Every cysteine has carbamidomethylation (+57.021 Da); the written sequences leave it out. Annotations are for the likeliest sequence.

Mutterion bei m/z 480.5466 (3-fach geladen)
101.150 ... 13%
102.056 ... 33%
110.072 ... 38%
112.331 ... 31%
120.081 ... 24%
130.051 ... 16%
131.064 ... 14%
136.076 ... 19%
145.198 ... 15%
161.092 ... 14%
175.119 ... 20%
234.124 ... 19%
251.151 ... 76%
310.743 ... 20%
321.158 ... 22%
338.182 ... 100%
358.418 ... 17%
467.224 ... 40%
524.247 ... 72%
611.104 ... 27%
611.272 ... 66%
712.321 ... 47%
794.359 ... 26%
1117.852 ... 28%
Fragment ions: {"338.182": "y2", "251.151": "b2", "524.247": "y4", "611.272": "y5", "712.321": "y6", "467.224": "y3", "110.072": "immonium H", "102.056": "immonium E", "321.158": "y2-NH3", "175.119": "y1", "136.076": "immonium Y"}
Peptide: IHCSTETSGEYR (0.99)
Molecular formula: C58H90N18O23S; Calculated mass: 1438.6147 Da; Precursor error: +2.3 ppm; Share of listed intensity explained: 67%; Backbone bonds with an ion: 7 of 11; Protein: Glutamine--fructose-6-phosphate aminotransferase [isomerizing] (glmS, S5ZNS0); Position in protein: 323-334; Stretches of unproven order: I1-H2, C3-E6

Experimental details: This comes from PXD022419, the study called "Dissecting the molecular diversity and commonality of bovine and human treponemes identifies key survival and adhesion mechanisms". The sample: organism: Treponema pedis; material: cell pellet. Protease used: trypsin. Acquisition was done on Q Exactive.